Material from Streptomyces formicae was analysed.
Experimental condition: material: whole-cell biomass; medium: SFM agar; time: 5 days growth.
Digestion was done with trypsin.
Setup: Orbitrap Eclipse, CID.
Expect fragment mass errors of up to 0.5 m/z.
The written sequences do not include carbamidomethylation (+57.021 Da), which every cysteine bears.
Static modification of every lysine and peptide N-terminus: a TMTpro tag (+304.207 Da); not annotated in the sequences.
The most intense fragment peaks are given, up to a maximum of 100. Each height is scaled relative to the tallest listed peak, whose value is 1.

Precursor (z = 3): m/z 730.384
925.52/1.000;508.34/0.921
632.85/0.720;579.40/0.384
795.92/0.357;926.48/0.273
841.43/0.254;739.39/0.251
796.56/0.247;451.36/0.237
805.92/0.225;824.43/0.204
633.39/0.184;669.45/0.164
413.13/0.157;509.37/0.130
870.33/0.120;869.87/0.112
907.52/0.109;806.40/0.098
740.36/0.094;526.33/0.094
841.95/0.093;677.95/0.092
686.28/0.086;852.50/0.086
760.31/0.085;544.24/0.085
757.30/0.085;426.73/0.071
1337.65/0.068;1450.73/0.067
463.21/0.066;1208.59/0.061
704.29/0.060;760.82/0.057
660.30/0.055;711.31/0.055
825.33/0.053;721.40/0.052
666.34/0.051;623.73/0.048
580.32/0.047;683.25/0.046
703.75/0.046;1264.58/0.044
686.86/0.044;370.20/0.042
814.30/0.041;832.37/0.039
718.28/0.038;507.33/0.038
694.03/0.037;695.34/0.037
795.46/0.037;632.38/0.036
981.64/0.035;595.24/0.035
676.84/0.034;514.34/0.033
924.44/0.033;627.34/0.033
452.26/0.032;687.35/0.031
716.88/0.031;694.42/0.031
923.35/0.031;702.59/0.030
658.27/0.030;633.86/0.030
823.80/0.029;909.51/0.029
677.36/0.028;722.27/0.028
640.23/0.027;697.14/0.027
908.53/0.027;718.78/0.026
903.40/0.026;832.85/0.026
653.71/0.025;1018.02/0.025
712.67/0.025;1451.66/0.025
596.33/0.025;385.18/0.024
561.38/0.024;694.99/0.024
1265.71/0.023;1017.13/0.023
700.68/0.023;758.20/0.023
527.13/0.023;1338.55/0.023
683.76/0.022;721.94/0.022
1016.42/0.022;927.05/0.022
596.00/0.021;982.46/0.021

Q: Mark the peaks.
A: y1 (451.36) | y1 13C (452.26) | b2-H2O (507.33) | y2 (508.34) | y2 13C (509.37) | y3-H2O (561.38) | y3 (579.40) | y3 13C (580.32) | y9++ (632.85) | b10++ (669.45) | b4 (711.31) | y4-H2O (721.40) | y4 (739.39) | y4 13C (740.36) | b12++ (805.92) | b5 (824.43) | b5 13C (825.33) | b13++ (841.43) | y5 (852.50) | b14++ (870.33) | b6-H2O (907.52) | b6-H2O 13C (908.53) | b6 (925.52) | b6 13C (926.48) | y6 (981.64) | y6 13C (982.46) | b9 (1208.59) | y9 (1264.58) | y9 13C (1265.71) | b10 (1337.65) | b10 13C (1338.55) | b11 (1450.73) | b11 13C (1451.66)

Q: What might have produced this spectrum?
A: YGADLTPGEELCAGK
Conf.: 99%

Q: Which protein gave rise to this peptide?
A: Trypsin-like protease (KY5_1984c, A0A291Q5W9), residues 199 to 213.

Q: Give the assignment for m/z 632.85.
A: m/z: 632.85 | Ion: y9++ | Description: the last 9 residues (PGEELCAGK), charge 2+